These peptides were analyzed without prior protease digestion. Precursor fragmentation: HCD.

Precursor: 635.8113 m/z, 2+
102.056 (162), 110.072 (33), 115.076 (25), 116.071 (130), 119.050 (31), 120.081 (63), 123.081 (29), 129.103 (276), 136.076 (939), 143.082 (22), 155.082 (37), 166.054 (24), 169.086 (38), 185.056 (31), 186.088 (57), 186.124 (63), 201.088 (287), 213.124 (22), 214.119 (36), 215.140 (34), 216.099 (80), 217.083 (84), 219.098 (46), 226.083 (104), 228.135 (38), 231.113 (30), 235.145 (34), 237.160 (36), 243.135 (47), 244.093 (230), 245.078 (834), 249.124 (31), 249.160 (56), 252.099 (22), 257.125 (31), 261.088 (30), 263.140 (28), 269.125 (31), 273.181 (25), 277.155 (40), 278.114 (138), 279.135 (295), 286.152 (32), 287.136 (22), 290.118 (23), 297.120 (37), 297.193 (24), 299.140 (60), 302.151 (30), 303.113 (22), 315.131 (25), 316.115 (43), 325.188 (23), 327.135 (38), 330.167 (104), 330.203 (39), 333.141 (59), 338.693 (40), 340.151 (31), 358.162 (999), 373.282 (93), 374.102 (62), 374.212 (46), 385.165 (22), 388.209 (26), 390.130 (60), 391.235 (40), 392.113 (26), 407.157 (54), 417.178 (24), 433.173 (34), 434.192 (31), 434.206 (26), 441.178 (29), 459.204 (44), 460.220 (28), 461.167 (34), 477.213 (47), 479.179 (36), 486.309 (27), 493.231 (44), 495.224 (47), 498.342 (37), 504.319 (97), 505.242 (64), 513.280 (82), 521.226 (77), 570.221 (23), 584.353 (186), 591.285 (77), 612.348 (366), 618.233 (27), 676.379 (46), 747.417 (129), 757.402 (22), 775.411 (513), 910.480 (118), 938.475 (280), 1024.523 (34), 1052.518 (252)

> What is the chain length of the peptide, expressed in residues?
The peptide is 10 residues long.

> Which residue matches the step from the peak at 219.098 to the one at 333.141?
Measured gap 114.043 versus residue mass 114.043: a match to asparagine (N).

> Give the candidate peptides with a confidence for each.
ERINVYYNEA [99%]

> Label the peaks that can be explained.
102.056 [a1], 136.076 [immonium Y], 201.088 [y2-H2O], 219.098 [y2], 269.125 [b2-NH3], 286.152 [b2], 315.131 [y3-H2O], 316.115 [y3-NH3], 333.141 [y3], 388.209 [b6++], 407.157 [internal YNE], 441.178 [internal YYN], 479.179 [y4-NH3], 513.280 [b4], 570.221 [internal YYNE], 584.353 [a5], 591.285 [b9++], 612.348 [b5], 747.417 [a6], 757.402 [b6-H2O], 775.411 [b6], 910.480 [a7], 938.475 [b7], 1024.523 [a8], 1052.518 [b8]

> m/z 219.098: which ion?
Peak at m/z 219.098, assigned y2: the last 2 residues (EA), charge 1+.

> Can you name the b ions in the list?
b2, b4, b5, b6, b7, b8 and b9.

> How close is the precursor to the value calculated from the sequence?
Computed m/z 635.8068, giving +7.1 ppm error.

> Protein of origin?
Tubulin beta-4A chain (Tubb4a, Q9D6F9), residues 45 to 54 (other genes whose proteins hold it: 3).